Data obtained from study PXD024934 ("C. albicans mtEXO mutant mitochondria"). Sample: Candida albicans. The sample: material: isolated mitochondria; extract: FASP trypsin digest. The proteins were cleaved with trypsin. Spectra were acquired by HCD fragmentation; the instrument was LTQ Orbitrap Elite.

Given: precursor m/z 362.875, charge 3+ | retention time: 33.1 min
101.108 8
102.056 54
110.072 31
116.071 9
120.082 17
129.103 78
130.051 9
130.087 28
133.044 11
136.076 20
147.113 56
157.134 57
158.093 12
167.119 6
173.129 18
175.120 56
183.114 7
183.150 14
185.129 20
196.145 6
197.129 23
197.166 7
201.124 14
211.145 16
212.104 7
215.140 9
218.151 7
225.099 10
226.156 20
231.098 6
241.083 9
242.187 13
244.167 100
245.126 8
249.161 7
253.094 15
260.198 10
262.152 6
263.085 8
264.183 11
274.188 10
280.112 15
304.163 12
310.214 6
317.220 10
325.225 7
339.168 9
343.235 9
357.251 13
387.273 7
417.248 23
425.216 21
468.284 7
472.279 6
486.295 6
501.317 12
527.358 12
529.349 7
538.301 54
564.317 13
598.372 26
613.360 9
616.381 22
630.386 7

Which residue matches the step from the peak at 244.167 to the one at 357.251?
The step is 113.084; leucine or isoleucine (L/I) has residue mass 113.084 and matches it.

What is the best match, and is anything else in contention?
{"KLTEEELPK": 0.99}

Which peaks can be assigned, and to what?
101.108 a1 | 102.056 imm E | 129.103 y1-H2O | 130.087 y1-NH3 | 147.113 y1 | 226.156 y2-H2O | 242.187 b2 | 244.167 y2 | 325.225 b3-H2O | 343.235 b3 | 357.251 y3 | 468.284 y4-H2O | 472.279 b4 | 486.295 y4

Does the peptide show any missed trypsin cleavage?
1 in total, after K1.

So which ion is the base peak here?
Ion: y2. m/z: 244.167. Corresponds to the last 2 residues (PK), charge 1+.

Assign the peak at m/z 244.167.
Ion y2 is the peak at m/z 244.167: the last 2 residues (PK), charge 1+.